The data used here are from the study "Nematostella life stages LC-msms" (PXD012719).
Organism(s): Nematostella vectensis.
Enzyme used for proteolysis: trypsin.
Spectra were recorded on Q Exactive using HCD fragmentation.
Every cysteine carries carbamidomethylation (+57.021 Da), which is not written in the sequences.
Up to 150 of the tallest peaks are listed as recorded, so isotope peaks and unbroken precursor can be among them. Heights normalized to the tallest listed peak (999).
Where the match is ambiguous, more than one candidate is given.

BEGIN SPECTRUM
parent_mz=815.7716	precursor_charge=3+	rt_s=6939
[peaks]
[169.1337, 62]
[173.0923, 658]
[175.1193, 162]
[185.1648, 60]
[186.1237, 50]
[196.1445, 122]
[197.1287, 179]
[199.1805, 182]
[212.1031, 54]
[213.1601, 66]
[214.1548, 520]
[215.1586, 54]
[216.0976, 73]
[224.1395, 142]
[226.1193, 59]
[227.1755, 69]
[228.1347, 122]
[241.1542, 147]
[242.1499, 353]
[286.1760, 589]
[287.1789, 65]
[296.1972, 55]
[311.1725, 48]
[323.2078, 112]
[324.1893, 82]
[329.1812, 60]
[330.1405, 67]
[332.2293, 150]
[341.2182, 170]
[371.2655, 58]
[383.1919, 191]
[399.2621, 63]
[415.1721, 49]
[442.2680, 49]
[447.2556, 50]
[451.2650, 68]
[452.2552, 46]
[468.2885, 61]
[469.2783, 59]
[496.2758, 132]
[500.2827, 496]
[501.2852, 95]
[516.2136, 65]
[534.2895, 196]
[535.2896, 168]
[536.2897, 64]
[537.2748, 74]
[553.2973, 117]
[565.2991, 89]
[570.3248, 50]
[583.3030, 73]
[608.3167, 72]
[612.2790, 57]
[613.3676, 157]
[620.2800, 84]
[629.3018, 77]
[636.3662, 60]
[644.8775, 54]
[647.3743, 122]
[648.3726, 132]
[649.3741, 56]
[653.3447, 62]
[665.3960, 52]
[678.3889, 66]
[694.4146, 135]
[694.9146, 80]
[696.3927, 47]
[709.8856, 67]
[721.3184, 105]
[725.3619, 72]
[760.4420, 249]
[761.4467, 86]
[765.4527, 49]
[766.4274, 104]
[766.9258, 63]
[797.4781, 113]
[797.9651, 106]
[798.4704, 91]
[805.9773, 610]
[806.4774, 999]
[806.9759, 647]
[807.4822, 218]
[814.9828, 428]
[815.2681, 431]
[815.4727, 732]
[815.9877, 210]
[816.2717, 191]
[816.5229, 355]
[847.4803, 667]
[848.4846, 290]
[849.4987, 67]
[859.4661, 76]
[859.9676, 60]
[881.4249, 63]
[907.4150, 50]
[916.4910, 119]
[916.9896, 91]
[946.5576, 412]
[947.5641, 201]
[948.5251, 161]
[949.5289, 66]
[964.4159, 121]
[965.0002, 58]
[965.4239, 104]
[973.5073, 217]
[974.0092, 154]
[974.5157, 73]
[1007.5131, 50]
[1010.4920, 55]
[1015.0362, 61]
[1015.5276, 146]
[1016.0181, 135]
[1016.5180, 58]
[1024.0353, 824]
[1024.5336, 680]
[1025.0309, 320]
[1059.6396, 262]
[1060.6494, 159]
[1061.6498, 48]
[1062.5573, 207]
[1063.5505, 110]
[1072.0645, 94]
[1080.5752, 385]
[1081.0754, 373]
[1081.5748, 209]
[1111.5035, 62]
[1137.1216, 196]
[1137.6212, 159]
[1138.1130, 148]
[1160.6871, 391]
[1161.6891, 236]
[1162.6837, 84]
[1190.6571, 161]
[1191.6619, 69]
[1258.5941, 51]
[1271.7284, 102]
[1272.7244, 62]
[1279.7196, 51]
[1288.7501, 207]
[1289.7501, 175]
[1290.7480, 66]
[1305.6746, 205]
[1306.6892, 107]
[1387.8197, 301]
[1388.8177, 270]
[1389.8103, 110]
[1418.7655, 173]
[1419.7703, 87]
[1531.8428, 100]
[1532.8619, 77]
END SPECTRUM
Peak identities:
m/z 175.1193: y1 +R
m/z 500.2827: y4 +PVE
m/z 613.3676: y5 +L
m/z 760.4420: y6 +F
m/z 948.5251: y8 +TS
m/z 1062.5573: y9 +N
m/z 1190.6571: y10 +K
m/z 1305.6746: y11 +D
m/z 653.3447: y11 2+
m/z 1418.7655: y12 +I
m/z 709.8856: y12 2+
m/z 1531.8428: y13 +L
m/z 766.4274: y13 2+
m/z 859.4661: y14 2+ +W
m/z 916.4910: y15 2+ +N
m/z 1024.0353: y17 2+ +TN
m/z 1080.5752: y18 2+ +I
m/z 1137.1216: y19 2+ +L
m/z 173.0923: b2 +TA
m/z 286.1760: b3 +L
m/z 399.2621: b4 +I
m/z 1015.0362: y17-H2O 2+
m/z 1015.5276: y17-NH3 2+
m/z 1072.0645: y18-NH3 2+
m/z 965.0002: b17-NH3 2+
m/z 371.2655: a4
m/z 169.1337: internal PV-CO
m/z 197.1287: internal PV
m/z 199.1805: internal LI-CO
m/z 216.0976: internal TN
m/z 227.1755: internal LI
m/z 311.1725: internal ITN-H2O
m/z 329.1812: internal ITN
m/z 330.1405: internal TNN
m/z 415.1721: internal NNW
m/z 442.2680: internal LITN
m/z 287.1789: b3 13C
m/z 501.2852: y4 13C
m/z 761.4467: y6 13C
m/z 766.9258: y13 2+ 13C
m/z 859.9676: y14 2+ 13C
m/z 916.9896: y15 2+ 13C
m/z 949.5289: y8 13C
m/z 1024.5336: y17 2+ 13C
m/z 1025.0309: y17 2+ 13C2
m/z 1081.0754: y18 2+ 13C
m/z 1081.5748: y18 2+ 13C2
m/z 1137.6212: y19 2+ 13C
m/z 1138.1130: y19 2+ 13C2
m/z 1191.6619: y10 13C
m/z 1306.6892: y11 13C
m/z 1419.7703: y12 13C
Proposed sequence: TALITNNWLIDKNTSFLPVER
Probability correct: 90%
Elemental formula: C111H177N29O33; Precursor mass error: -5.5 ppm; Matched intensity: 37%; Cleavages seen: 15 of 20; Source protein: Acyl-CoA dehydrogenase family member 10 (NEMVEDRAFT_v1g102677, A7S305); Location: 122-142